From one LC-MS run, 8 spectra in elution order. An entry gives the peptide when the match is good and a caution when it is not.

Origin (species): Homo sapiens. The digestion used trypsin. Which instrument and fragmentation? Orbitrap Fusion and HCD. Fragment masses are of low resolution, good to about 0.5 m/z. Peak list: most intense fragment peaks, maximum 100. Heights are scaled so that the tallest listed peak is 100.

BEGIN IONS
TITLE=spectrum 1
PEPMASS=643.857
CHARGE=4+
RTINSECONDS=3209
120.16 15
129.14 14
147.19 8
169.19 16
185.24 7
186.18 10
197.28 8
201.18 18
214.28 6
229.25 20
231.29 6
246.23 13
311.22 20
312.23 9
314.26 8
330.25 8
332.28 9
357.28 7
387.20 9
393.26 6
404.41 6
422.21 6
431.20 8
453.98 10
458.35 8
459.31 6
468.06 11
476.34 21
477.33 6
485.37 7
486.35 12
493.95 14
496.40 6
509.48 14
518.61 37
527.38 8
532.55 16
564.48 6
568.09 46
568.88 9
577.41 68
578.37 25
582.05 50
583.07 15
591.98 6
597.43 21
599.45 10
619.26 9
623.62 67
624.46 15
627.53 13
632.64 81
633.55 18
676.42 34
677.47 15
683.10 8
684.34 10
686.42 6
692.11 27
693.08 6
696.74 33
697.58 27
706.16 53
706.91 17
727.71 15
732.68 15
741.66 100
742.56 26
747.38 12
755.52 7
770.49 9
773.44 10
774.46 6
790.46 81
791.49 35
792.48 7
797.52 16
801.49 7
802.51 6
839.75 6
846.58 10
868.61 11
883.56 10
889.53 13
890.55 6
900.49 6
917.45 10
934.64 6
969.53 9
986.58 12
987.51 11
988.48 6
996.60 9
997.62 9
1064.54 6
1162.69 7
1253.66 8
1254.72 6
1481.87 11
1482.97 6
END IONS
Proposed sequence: VETGVLK(cam)PGMVVTFAPVNVTTEVK [60%]; else VETGVLKPGM(cam)VVTFAPVNVTTEVK [10%]
Positional isomers that this scan does not fully resolve.
Annotation, taking the likeliest candidate: [(120.16, "imm(F)"), (129.14, "y1-18"), (147.19, "y1"), (201.18, "a2"), (229.25, "b2 or y2-17"), (246.23, "y2"), (330.25, "b3"), (357.28, "y3-18"), (387.20, "b4"), (458.35, "y4-18 or a5"), (476.34, "y4"), (477.33, "y4+i"), (486.35, "b5"), (493.95, "y9(2+)"), (577.41, "y5"), (578.37, "y5+i"), (599.45, "b6"), (676.42, "y6"), (677.47, "y6+i"), (696.74, "y19(3+)"), (773.44, "y7-17"), (774.46, "y7-17+i"), (790.46, "y7"), (791.49, "y7+i"), (846.58, "y16(2+)"), (889.53, "y8"), (890.55, "y8+i"), (986.58, "y9")]

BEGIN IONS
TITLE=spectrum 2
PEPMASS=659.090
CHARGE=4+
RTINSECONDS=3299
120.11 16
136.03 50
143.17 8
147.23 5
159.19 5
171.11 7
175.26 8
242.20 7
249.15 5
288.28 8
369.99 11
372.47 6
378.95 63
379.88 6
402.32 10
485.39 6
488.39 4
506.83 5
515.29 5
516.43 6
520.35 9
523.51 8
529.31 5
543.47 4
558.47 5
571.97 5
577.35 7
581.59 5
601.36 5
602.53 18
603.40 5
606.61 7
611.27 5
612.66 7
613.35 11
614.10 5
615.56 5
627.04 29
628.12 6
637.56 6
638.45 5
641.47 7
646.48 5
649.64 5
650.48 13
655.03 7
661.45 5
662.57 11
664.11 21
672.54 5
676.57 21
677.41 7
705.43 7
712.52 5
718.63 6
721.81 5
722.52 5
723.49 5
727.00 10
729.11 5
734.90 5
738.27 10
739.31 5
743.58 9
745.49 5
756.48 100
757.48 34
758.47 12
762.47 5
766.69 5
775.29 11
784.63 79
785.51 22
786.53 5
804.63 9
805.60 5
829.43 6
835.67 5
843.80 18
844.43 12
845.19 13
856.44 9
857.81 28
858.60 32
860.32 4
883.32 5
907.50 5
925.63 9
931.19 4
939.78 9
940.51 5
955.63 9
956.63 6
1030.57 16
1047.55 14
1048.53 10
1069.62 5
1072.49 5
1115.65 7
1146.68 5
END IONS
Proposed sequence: LQHHNLLVC(cam)HVTDFYPGSIQVR [99%]
Annotation: [(120.11, "imm(F)"), (136.03, "imm(Y)"), (175.26, "y1"), (242.20, "b2"), (378.95, "y7(2+)"), (402.32, "y3"), (515.29, "y4"), (516.43, "b4"), (602.53, "y5"), (603.40, "y5+i"), (613.35, "b5-17"), (627.04, "b10(2+) or b15(3+)"), (641.47, "y6-18"), (676.57, "b11(2+)"), (727.00, "b12(2+)"), (743.58, "b6"), (756.48, "y7"), (757.48, "y7+i"), (784.63, "b13(2+)"), (856.44, "b7"), (857.81, "b14(2+)"), (939.78, "b15(2+)"), (955.63, "b8"), (956.63, "b8+i"), (1115.65, "b9")]

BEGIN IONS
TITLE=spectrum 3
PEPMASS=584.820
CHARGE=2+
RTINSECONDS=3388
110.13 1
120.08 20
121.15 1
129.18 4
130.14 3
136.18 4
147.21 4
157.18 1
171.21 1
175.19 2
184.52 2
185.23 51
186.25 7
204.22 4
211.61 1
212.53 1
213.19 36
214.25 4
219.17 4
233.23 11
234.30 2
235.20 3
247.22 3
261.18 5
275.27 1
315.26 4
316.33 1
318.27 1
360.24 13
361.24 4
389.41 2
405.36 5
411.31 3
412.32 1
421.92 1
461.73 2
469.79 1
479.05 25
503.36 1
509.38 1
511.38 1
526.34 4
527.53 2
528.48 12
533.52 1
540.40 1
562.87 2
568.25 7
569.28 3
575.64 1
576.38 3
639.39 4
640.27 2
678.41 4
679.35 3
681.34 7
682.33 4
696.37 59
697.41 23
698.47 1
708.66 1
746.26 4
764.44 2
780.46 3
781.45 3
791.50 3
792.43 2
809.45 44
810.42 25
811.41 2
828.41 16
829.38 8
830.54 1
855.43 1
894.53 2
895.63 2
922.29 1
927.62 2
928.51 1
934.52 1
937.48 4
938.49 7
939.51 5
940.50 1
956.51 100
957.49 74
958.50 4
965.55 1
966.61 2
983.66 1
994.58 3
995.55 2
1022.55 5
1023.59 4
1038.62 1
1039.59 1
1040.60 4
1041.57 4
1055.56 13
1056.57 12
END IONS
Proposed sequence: LVFLGLDNAGK with a sodium ion in place of a proton (+21.982 Da) (unlocalised) [90%]
Annotation: [(120.08, "imm(F)"), (129.18, "y1-18"), (147.21, "y1"), (185.23, "a2"), (204.22, "y2"), (213.19, "b2"), (360.24, "b3"), (361.24, "b3+i"), (405.36, "y8(2+)"), (479.05, "y9(2+)"), (526.34, "y5"), (527.53, "y5+i"), (528.48, "y10(2+)"), (639.39, "y6"), (640.27, "y6+i"), (678.41, "y7-18"), (696.37, "y7"), (697.41, "y7+i"), (780.46, "b7"), (791.50, "y8-18"), (809.45, "y8"), (810.42, "y8+i"), (894.53, "b8"), (938.49, "y9-18"), (956.51, "y9"), (957.49, "y9+i"), (994.58, "a10"), (1022.55, "b10"), (1023.59, "b10+i"), (1055.56, "y10")]

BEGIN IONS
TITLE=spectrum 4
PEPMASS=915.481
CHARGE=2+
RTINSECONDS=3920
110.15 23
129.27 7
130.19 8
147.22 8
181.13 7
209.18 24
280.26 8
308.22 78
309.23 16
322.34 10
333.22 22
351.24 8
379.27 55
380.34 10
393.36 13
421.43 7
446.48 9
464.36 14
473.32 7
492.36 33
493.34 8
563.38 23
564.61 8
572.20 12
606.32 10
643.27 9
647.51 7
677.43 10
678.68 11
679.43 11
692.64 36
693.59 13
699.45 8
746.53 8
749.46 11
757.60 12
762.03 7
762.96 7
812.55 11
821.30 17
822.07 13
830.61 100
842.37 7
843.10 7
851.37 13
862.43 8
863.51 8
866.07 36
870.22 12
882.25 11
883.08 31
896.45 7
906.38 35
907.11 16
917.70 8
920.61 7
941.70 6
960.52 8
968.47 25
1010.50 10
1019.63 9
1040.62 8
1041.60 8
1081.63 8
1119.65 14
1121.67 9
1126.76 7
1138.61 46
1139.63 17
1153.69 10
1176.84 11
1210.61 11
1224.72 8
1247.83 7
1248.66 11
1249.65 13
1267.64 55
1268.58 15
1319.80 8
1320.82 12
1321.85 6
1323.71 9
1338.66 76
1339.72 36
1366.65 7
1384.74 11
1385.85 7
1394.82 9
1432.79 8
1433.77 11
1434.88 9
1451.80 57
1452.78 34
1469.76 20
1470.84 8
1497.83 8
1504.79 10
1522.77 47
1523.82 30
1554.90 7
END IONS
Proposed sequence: unknown

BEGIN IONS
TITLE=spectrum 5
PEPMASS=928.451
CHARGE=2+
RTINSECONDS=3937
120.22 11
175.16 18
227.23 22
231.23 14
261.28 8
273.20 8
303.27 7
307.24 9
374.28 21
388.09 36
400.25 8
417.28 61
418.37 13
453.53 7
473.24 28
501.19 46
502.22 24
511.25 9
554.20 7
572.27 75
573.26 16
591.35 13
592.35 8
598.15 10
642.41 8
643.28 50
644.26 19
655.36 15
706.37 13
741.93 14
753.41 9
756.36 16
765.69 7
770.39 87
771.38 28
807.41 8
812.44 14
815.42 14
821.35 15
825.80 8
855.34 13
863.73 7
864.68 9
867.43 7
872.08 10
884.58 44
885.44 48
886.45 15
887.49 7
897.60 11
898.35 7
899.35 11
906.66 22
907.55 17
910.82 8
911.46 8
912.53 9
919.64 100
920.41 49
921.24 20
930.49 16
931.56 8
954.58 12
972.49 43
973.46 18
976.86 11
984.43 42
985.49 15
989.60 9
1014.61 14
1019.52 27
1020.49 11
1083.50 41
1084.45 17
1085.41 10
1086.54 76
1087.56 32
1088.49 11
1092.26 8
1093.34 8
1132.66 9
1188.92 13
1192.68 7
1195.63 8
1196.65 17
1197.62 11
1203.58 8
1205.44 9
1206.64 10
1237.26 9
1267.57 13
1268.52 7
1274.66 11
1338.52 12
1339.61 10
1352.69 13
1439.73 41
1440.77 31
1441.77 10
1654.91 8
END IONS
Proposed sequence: ILFIFIDSDHTDNQR + a sodium ion in place of a proton (+21.982 Da) (site open) [90%]
Annotation: [(120.22, "imm(F)"), (175.16, "y1"), (227.23, "b2"), (303.27, "y2"), (374.28, "b3"), (400.25, "y3-17"), (417.28, "y3"), (418.37, "y3+i"), (741.93, "y12(2+)"), (753.41, "y6-17"), (770.39, "y6"), (771.38, "y6+i"), (815.42, "y13(2+)"), (867.43, "y7-18"), (872.08, "y14(2+)"), (884.58, "b7"), (885.44, "y7"), (886.45, "y7+i"), (919.64, "prec-18(2+)"), (972.49, "y8"), (973.46, "y8+i"), (1086.54, "b9"), (1087.56, "b9+i"), (1195.63, "a10"), (1439.73, "b12"), (1440.77, "b12+i")]

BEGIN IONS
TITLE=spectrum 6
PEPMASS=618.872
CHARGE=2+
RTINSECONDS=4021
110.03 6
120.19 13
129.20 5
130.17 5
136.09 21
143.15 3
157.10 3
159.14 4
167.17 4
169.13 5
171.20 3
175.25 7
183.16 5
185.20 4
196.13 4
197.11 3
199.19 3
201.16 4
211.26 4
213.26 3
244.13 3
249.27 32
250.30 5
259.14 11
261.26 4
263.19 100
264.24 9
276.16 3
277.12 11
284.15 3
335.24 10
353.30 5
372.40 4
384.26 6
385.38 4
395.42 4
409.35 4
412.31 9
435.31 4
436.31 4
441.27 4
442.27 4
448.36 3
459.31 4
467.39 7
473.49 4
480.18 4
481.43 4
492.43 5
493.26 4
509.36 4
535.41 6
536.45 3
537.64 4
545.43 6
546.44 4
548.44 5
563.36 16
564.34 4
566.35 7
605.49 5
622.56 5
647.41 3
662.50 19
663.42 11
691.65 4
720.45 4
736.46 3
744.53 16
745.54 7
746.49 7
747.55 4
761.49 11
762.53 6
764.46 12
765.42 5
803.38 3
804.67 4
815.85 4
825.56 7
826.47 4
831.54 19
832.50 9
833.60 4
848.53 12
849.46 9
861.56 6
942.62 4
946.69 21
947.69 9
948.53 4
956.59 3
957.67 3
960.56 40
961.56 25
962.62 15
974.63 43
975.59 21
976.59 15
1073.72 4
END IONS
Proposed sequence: KLGIPGPTPLPF [99%]
Annotation: [(120.19, "imm(F)"), (263.19, "y2"), (384.26, "a4"), (412.31, "b4"), (481.43, "a5"), (492.43, "b5-17"), (509.36, "b5"), (548.44, "b6-18"), (566.35, "b6"), (746.49, "b8-18"), (764.46, "b8"), (765.42, "b8+i"), (825.56, "y8"), (826.47, "y8+i"), (861.56, "b9"), (956.59, "b10-18"), (957.67, "b10-17"), (974.63, "b10"), (975.59, "b10+i")]

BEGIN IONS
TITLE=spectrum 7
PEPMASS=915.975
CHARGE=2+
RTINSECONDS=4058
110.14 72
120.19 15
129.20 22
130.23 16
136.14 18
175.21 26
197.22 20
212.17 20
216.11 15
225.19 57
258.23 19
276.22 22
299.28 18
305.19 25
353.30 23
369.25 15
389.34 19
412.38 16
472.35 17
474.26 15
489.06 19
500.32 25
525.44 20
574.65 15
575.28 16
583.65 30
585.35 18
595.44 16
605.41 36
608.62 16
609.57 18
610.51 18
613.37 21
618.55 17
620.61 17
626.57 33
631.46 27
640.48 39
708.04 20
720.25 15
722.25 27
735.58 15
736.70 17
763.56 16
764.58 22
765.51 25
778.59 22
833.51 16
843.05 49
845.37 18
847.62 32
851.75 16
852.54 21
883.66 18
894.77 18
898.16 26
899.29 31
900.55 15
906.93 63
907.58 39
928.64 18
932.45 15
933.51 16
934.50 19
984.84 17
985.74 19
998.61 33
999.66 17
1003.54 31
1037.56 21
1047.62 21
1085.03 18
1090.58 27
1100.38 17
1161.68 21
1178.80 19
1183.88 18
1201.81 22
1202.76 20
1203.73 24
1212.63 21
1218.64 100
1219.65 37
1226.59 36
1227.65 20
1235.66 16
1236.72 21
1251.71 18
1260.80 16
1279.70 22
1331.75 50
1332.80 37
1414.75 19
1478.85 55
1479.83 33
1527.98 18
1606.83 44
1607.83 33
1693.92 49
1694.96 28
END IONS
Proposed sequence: unidentified

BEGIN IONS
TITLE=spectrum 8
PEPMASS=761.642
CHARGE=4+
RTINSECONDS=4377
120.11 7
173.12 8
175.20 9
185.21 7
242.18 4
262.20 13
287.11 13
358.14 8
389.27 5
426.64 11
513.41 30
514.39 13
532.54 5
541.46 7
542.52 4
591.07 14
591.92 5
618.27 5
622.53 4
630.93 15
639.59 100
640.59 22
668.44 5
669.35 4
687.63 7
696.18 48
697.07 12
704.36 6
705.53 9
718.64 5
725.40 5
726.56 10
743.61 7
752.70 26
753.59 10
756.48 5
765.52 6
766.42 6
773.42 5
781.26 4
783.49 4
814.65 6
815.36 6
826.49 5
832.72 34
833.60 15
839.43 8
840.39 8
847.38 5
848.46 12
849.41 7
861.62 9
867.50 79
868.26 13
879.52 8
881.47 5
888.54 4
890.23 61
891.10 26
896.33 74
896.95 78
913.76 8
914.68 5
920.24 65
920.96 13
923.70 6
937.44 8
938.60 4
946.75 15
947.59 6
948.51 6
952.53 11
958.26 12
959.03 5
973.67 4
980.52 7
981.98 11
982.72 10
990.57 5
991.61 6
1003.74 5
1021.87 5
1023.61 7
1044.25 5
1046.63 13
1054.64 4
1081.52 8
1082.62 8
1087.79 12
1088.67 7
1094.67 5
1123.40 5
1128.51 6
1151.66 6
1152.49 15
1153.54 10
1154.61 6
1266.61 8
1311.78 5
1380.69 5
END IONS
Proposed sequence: unidentified